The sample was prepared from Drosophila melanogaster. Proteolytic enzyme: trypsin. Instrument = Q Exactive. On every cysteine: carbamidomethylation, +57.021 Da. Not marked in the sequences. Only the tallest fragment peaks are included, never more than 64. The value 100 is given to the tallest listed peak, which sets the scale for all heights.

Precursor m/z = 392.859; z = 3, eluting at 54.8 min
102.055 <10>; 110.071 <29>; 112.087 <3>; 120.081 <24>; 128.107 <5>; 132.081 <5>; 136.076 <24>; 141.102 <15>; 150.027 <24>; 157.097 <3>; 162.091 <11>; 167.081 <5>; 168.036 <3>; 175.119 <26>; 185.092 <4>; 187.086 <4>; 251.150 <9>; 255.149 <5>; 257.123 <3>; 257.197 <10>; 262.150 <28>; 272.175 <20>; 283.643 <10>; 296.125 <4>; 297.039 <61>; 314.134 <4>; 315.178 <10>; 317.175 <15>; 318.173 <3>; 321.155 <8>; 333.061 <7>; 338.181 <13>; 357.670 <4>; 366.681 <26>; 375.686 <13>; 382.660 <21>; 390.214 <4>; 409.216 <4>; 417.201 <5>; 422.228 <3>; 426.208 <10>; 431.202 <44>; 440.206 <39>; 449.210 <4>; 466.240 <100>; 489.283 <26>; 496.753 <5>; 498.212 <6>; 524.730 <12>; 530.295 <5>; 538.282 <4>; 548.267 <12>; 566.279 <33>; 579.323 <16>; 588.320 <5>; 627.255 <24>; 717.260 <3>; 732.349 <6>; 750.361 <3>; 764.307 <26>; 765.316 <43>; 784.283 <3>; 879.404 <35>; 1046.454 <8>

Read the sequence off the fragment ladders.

In neutral form, the 3+ precursor at m/z 392.859 has a mass of 1175.555 Da.

y ladder (C-terminus first), start = water + proton (19.018):
y1 175.119: +156.101 = R
y2 338.181: +163.062 = Y
y3 498.212: +160.031 = C(+57.02)
y4 627.255: +129.043 = E
y5 764.307: +137.052 = H
What is left from the last y ion to MH+: 412.26 = an unresolved gap

Sequence with mass gaps: {412.26}HECYR.

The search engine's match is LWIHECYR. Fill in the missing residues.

Gap 412.26 -> LWI (412.247)
Calculated mass 1175.555 Da; observed 1175.555 Da.

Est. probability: 99%
Annotation: imm. H 110.071, y(1) 175.119, y(5) 764.307, imm. Y 136.076, y(4) 627.255, y(5)^2+ 382.660, a(2) 272.175, y(2) 338.181, imm. E 102.055, y(2)-17 321.155, y(7)-17 1046.454, y(3) 498.212, y(4)^2+ 314.134, imm. R-17 112.087
Probable co-eluting peptide: RQHGSPSELIGAYR (4+), giving y(3) 409.216, b(3) 422.228, y(4) 466.240, b(5) 566.279, y(5) 579.323, b(7) 750.361, b(8) 879.404